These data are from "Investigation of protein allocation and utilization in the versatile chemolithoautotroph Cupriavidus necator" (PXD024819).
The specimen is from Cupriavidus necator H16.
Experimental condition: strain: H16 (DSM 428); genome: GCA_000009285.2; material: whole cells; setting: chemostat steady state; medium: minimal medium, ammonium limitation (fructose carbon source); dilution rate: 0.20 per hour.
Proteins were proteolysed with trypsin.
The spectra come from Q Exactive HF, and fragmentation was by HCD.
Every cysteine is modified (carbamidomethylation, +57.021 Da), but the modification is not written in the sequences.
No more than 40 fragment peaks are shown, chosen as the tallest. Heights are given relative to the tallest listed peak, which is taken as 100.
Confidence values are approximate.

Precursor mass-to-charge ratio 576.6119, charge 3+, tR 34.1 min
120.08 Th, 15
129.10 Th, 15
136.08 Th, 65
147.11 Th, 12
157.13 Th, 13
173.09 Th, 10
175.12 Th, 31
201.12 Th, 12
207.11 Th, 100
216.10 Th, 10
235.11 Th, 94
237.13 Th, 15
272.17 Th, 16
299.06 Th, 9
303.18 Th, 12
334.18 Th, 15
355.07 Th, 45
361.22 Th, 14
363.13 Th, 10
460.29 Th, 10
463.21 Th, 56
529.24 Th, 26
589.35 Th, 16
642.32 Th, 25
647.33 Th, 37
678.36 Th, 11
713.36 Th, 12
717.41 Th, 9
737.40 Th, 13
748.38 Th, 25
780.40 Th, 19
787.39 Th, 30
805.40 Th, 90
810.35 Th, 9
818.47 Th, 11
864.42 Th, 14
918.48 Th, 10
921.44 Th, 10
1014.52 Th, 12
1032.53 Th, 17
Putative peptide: AYVTGGM(ox)GGIGTAICQR
Assignment confidence: near certain, 99%
Mods: oxidation on M7 | Mass error: +0.5 ppm | Matched intensity: 66% | Bond coverage: 10 of 16 | Source protein: Acetoacetyl-CoA reductase (phaB, P14697) | Position in protein: 6-22 | Specificity: one end was not made by the enzyme | Residues whose order the peaks leave open: A1-Y2, T4-M7, A13-I14
Assigned peaks: 136.08 -> Imm-Y, 173.09 -> internal TA, 175.12 -> y1, 201.12 -> internal VT, 207.11 -> a2, 216.10 -> internal TGG, 235.11 -> b2, 303.18 -> y2, 334.18 -> b3, 363.13 -> internal TGGM(ox), 463.21 -> y3, 647.33 -> y5, 748.38 -> y6, 787.39 -> y7-H2O, 805.40 -> y7, 810.35 -> b9, 918.48 -> y8, 1014.52 -> y10-H2O, 1032.53 -> y10